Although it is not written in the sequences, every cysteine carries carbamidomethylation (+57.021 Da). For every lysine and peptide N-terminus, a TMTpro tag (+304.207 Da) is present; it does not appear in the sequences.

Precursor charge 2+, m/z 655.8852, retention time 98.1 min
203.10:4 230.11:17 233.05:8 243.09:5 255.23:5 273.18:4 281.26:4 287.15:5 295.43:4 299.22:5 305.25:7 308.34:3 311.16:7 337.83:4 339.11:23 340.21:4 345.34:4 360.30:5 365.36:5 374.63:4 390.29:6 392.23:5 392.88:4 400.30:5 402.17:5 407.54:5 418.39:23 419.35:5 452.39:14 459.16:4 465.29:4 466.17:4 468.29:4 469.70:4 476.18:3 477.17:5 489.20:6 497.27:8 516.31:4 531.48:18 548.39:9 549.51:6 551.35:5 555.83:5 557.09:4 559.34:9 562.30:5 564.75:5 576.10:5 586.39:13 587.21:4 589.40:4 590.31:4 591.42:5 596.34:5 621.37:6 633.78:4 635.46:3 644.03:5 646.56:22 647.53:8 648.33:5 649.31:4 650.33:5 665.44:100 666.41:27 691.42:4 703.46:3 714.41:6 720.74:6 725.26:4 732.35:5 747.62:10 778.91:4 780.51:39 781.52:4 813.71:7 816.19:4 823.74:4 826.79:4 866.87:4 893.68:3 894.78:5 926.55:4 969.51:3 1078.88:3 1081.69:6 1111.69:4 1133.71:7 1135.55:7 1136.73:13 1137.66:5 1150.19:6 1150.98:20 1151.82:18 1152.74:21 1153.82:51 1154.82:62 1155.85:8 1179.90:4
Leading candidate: LLN[Deamidated]TFLER, probability 98%
Molecular formula: C54[13C]7H100N12[15N]2O17
Precursor mass error: -0.6 ppm
Share of listed intensity explained: 31%
Backbone bonds with an ion: 5 of 7
Taxon: Homo sapiens
Neutral mass: 1309.756 Da
Fragment ions:
- y5, 665.44
- y6, 780.51
- b1, 418.39
- b2, 531.48
- b3, 646.56
- b4, 747.62
- b7, 1136.73
- y3-NH3, 400.30
- a1, 390.29
- b1 iso1, 419.35
- y5 iso1, 666.41
- y6 iso1, 781.52
- b7 iso1, 1137.66

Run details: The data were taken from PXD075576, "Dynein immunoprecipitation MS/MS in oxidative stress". The sample was sourced from Homo sapiens. Digest: trypsin. For these measurements the instrument was Orbitrap Eclipse and fragmentation was done by HCD. Fragments were measured at unit resolution, so match them within 0.5 m/z.